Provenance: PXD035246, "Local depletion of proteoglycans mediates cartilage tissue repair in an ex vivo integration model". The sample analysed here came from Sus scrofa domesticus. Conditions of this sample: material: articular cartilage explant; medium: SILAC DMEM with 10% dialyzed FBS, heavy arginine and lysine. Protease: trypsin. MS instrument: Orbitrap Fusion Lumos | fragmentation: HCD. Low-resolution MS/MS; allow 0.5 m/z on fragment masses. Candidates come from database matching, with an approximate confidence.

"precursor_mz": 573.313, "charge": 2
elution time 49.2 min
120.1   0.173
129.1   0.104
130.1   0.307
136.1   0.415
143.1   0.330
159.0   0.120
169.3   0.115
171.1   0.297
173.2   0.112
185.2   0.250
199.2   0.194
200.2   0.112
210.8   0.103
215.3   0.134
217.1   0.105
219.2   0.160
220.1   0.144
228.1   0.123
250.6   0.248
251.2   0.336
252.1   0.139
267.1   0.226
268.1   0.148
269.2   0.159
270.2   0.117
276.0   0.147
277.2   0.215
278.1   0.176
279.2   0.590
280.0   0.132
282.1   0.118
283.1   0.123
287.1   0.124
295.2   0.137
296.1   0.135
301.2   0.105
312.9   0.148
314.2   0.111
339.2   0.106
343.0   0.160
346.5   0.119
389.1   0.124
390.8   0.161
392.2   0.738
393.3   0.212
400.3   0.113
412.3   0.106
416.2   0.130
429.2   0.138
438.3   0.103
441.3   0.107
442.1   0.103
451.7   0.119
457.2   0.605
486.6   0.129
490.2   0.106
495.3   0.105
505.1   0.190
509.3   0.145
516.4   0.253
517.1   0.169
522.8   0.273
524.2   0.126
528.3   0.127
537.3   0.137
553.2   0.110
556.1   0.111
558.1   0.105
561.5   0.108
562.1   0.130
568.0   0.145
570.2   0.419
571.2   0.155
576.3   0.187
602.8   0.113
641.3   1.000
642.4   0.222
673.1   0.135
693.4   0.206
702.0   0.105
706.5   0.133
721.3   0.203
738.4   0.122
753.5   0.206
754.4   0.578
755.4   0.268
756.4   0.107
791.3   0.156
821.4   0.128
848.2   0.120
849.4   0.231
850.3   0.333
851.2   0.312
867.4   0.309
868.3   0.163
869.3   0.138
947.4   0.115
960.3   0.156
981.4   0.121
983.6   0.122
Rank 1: DYLIALGSQR(+10.01) - near certain, 99%
PTMs: a heavy SILAC label on R10; Molecular formula: C44[13C]6H82N10[15N]4O16; Theoretical neutral mass: 1144.6116 Da; Order taken from the database: D1-Y2, S8-Q9
Peak identities: y6 641.3; b3 392.2; y4 457.2; b2 279.2; y7 754.4; y5 570.2; imm(Y) 136.1; a2 251.2; y8 867.4; y7 isotope 755.4; y1 185.2; y6 isotope 642.4; b3 isotope 393.3; b4 505.1; b5 576.3; y8 isotope 868.3; y5 isotope 571.2; y3 400.3